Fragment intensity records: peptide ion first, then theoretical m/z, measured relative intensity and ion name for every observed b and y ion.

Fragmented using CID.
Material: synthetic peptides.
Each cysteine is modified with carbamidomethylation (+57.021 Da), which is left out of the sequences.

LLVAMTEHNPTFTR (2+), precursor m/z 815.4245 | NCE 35
{621.336, 999} <y5>,
{1102.528, 934} <y9>,
{652.806, 825} <y11++>,
{702.340, 749} <y12++>,
{758.412, 749} <b7>,
{735.378, 706} <y6>,
{872.437, 695} <y7>,
{1009.514, 554} <b9>,
{1304.605, 445} <y11>,
{758.882, 402} <y13++>,
{1001.480, 369} <y8>,
{895.471, 348} <b8>,
{1233.568, 326} <y10>,
{617.288, 228} <y10++>,
{326.244, 119} <b3>,
{528.321, 109} <b5>,
{1354.682, 98} <b12>,
{423.235, 87} <y3>,
{448.239, 87} <b8++>,
{397.281, 65} <b4>,
{1403.674, 65} <y12>,
{436.722, 54} <y7++>,
{524.283, 54} <y4>,
{604.311, 54} <b11++>,
{728.369, 54} <b13++>,
{1207.614, 54} <b11>,
{1455.730, 54} <b13>,
{551.767, 43} <y9++>,
{629.369, 43} <b6>,
{501.244, 33} <y8++>,
{1106.566, 33} <b10>,
{276.167, 22} <y2>,
{677.845, 22} <b12++>,
{505.260, 11} <b9++>

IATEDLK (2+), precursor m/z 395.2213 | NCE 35
{605.314, 999} <y5>,
{260.197, 340} <y2>,
{185.128, 290} <b2>,
{676.351, 210} <y6>,
{530.246, 200} <b5>,
{504.266, 40} <y4>,
{286.176, 20} <b3>,
{303.161, 10} <y5++>

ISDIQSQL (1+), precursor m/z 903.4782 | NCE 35
{772.384, 999} <b7>,
{557.293, 360} <b5>,
{644.325, 270} <b6>,
{475.251, 210} <y4>,
{429.234, 90} <b4>,
{316.150, 80} <b3>,
{588.335, 60} <y5>,
{790.394, 40} <y7>,
{347.193, 30} <y3>,
{703.362, 30} <y6>

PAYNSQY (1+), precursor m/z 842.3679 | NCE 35
{661.294, 999} <b6>,
{446.203, 609} <b4>,
{533.235, 360} <b5>,
{674.278, 300} <y5>,
{332.160, 140} <b3>,
{511.215, 100} <y4>,
{397.172, 70} <y3>,
{310.140, 60} <y2>,
{745.315, 30} <y6>

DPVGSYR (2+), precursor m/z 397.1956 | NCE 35
{482.236, 999} <y4>,
{312.155, 370} <b3>,
{581.304, 280} <y5>,
{339.682, 190} <y6++>,
{291.156, 160} <y5++>,
{213.087, 130} <b2>,
{425.214, 100} <y3>,
{369.177, 50} <b4>,
{338.182, 30} <y2>,
{456.209, 20} <b5>

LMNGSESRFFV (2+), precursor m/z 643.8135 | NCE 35
{585.274, 999} <b10++>,
{1042.495, 440} <y9>,
{1022.472, 300} <b9>,
{511.740, 190} <b9++>,
{521.751, 180} <y9++>,
{655.356, 170} <y5>,
{928.452, 170} <y8>,
{784.399, 160} <y6>,
{568.324, 150} <y4>,
{875.404, 150} <b8>,
{265.155, 120} <y2>,
{587.271, 100} <y10++>,
{871.431, 90} <y7>,
{245.132, 70} <b2>,
{1169.541, 70} <b10>,
{412.223, 60} <y3>,
{416.196, 60} <b4>,
{503.228, 60} <b5>,
{359.175, 40} <b3>,
{438.206, 30} <b8++>,
{632.271, 30} <b6>,
{328.182, 20} <y5++>,
{719.303, 10} <b7>

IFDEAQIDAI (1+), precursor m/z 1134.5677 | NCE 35
{1003.473, 999} <b9>,
{817.409, 490} <b7>,
{932.436, 360} <b8>,
{704.325, 200} <b6>,
{1021.484, 130} <y9>,
{759.388, 60} <y7>,
{559.309, 40} <y5>,
{576.266, 40} <b5>,
{874.415, 40} <y8>,
{505.229, 20} <b4>,
{630.346, 20} <y6>

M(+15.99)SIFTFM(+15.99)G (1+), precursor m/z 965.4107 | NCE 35
{618.259, 999} <y5>,
{890.379, 671} <b7>,
{743.343, 457} <b6>,
{471.191, 414} <y4>,
{731.343, 342} <y6>,
{596.275, 228} <b5>,
{370.143, 200} <y3>,
{495.227, 157} <b4>,
{348.159, 143} <b3>,
{818.375, 29} <y7>

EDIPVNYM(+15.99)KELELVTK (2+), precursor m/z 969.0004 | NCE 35
{790.424, 999} <y13++>,
{846.966, 979} <y14++>,
{959.577, 300} <y8>,
{831.388, 70} <b7>,
{1383.719, 70} <y11>,
{460.313, 60} <y4>,
{692.363, 60} <y11++>,
{1269.676, 60} <y10>,
{1579.840, 60} <y13>,
{904.479, 50} <y15++>,
{1106.613, 50} <y9>,
{702.440, 40} <y6>,
{739.348, 40} <b12++>,
{895.948, 40} <b15++>,
{1477.688, 40} <b12>,
{1689.840, 40} <b14>,
{795.890, 30} <b13++>,
{845.424, 30} <b14++>,
{347.229, 20} <y3>,
{589.356, 20} <y5>,
{668.325, 20} <b6>,
{1235.561, 20} <b10>,
{1348.645, 20} <b11>,
{1482.787, 20} <y12>,
{1590.772, 20} <b13>,
{554.282, 10} <b5>,
{741.897, 10} <y12++>

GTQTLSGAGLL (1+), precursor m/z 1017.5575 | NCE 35
{886.463, 999} <b10>,
{716.357, 216} <b8>,
{773.379, 133} <b9>,
{517.298, 117} <y6>,
{588.299, 83} <b6>,
{501.267, 33} <b5>,
{630.382, 33} <y7>,
{645.320, 33} <b7>,
{731.430, 33} <y8>,
{859.488, 17} <y9>